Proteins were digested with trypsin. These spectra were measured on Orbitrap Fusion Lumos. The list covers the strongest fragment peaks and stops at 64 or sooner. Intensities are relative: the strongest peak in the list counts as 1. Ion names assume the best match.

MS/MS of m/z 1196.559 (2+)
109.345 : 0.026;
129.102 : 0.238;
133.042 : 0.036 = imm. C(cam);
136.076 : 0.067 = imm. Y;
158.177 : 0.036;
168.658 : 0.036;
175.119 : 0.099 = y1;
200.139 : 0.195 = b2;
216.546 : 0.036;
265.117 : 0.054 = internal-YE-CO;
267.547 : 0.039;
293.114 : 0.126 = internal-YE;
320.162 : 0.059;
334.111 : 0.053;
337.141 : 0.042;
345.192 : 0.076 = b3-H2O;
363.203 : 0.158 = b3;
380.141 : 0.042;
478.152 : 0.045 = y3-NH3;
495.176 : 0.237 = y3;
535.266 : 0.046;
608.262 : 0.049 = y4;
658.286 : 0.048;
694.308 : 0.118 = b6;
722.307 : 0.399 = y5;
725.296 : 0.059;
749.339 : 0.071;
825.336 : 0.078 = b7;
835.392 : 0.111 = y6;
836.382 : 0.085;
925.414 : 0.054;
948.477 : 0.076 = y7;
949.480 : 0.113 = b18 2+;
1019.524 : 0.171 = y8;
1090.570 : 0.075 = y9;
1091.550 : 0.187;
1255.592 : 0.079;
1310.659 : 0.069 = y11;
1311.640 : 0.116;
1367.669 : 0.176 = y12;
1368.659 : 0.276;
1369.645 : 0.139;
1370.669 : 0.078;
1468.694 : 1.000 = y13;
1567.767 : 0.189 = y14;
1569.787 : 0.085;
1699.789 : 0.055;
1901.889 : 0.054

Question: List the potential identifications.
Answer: AKYESDMVTGGYAALINLC[+57.0215]C[+57.0215]R (99%)

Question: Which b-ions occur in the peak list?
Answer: b2, b3, b6, b7 and b18.

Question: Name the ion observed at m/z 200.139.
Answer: Ion b2 is the peak at m/z 200.139: the first 2 residues (AK), charge 1+.

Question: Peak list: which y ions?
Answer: y1, y3, y4, y5, y6, y7, y8, y9, y11, y12, y13 and y14.